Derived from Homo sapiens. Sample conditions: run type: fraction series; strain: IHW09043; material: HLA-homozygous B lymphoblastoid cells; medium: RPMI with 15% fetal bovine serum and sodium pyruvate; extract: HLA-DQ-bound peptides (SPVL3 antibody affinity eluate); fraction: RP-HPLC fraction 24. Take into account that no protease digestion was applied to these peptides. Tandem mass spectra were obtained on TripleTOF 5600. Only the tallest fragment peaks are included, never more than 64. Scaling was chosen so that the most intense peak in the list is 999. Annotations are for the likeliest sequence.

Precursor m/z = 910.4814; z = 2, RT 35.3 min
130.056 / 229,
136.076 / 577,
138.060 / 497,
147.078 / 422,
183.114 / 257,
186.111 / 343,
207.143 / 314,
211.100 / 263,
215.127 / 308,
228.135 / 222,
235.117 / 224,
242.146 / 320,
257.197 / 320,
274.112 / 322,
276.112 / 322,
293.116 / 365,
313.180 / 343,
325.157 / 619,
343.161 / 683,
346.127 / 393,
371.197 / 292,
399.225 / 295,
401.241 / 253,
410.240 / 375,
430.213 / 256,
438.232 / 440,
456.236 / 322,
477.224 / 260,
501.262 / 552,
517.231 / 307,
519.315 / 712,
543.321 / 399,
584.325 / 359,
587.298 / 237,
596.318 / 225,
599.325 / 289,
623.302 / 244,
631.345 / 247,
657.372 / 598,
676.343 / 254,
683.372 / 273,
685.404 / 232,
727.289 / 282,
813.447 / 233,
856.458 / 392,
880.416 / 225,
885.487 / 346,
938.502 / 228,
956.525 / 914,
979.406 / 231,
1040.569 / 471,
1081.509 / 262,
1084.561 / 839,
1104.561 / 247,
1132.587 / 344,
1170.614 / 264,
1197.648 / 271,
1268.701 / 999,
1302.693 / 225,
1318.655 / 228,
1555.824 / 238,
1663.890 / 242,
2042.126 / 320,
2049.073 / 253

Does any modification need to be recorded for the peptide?
No, none.

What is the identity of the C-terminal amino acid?
Q = glutamine.

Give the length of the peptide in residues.
16 residues in total.

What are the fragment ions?
147.078 → y1
623.302 → y5
343.161 → b3
456.236 → b4
584.325 → b5
685.404 → b6
885.487 → b8
956.525 → b9
1084.561 → b10
1197.648 → b11
599.325 → b11^2
1268.701 → b12
242.146 → y2-18
371.197 → y3-18
211.100 → b2-18
325.157 → b3-18
438.232 → b4-18
938.502 → b9-18
136.076 → immonium Y

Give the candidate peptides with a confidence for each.
EVNIKTAEAQLAYELQ 0.99

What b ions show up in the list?
b3, b4, b5, b6, b8, b9, b10, b11 and b12.

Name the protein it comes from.
Flotillin-2 (FLOT2, Q14254), residues 229 to 244.